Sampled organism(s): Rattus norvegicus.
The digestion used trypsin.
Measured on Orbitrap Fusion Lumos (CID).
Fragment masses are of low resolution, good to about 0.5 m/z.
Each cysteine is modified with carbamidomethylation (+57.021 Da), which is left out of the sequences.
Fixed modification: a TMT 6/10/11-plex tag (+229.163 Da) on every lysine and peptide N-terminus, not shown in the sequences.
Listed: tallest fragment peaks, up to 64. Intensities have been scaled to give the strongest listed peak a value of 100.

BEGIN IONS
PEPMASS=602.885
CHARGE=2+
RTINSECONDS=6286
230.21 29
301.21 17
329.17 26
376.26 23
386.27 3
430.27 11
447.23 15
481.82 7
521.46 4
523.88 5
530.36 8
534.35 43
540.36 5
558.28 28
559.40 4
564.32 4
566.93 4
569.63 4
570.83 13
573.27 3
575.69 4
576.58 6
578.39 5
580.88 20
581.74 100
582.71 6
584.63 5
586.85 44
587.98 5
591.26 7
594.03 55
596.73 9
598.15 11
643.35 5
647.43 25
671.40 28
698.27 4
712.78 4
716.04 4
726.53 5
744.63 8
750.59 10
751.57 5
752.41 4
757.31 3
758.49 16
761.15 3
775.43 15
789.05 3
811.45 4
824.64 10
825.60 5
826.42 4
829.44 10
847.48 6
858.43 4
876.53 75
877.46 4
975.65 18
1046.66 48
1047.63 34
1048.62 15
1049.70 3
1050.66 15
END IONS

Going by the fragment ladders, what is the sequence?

With a charge of 2+, the precursor at m/z 602.885 amounts to 1203.755 Da as a neutral molecule.

y ladder as read from the C-terminus, with water plus a proton (19.018) as the base:
y1 376.26: +357.24 = K(+229.16)
y2 447.23: +70.97 = A
y3 534.35: +87.12 = S
y4 647.43: +113.08 = L/I
y5 775.43: +128.00 = Q
y6 876.53: +101.10 = T
Mass difference, last y ion to MH+: 328.23 = V with the terminal +229.16

Reading from the N-terminal end, the b series starts at a proton (1.007):
b1 329.17: +328.16 = V with the terminal +229.16
b2 430.27: +101.10 = T
b3 558.28: +128.01 = Q
b4 671.40: +113.12 = L/I
b5 758.49: +87.09 = S
b6 829.44: +70.95 = A
MH+ - H2O - last b ion: 357.31 = K(+229.16)

We match the spectrum to VTQLSAK, calculated mass 1203.759 Da. The mass differences alone cannot distinguish L from I.

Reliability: 0.99
Peak labels:
876.53 y6
594.03 p-H2O²⁺
534.35 y3
671.40 b4
558.28 b3
329.17 b1
647.43 y4
376.26 y1
301.21 a1
758.49 b5
447.23 y2
775.43 y5
430.27 b2
829.44 b6
530.36 a3
540.36 b3-H2O
559.40 b3 isotope
811.45 b6-H2O
877.46 y6 isotope
858.43 y6-H2O